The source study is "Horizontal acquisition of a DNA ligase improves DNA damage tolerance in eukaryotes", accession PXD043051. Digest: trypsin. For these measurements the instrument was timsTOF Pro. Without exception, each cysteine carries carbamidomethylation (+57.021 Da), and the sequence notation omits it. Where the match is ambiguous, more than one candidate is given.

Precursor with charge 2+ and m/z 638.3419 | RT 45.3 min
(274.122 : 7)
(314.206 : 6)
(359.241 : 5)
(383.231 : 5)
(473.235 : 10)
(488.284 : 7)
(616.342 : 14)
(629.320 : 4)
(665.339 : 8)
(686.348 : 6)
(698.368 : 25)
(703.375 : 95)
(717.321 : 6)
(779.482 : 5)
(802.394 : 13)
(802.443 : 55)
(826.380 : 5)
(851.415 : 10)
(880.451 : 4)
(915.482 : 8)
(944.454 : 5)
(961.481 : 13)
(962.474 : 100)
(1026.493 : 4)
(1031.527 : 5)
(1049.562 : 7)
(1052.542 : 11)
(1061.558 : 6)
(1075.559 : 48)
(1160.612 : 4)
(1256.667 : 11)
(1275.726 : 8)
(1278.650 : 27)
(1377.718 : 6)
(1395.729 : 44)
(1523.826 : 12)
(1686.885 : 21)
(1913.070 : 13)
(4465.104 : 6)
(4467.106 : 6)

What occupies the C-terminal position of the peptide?
R = arginine.

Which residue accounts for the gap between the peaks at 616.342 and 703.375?
The observed gap, 87.033, agrees with the residue mass of serine (S), 87.032.

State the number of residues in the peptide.
11 residues.

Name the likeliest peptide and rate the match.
{"SIICVSQEIAR": "confident, 99%"}

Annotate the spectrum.
y8 = 962.474; y6 = 703.375; y7 = 802.443; y9 = 1075.559; y5 = 616.342; internal-IC = 274.122; y4 = 488.284; y6-NH3 = 686.348; b3 = 314.206; y3 = 359.241

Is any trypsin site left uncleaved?
None present.

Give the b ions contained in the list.
b3.

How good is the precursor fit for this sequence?
Referenced to the computed m/z of 638.3399, the error is +3.1 ppm.

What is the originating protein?
L-xylulose reductase (EDS130_LOCUS1957, A0A813P3C9, Adineta ricciae), residues 111 to 121; number of other genes with the same peptide: 4.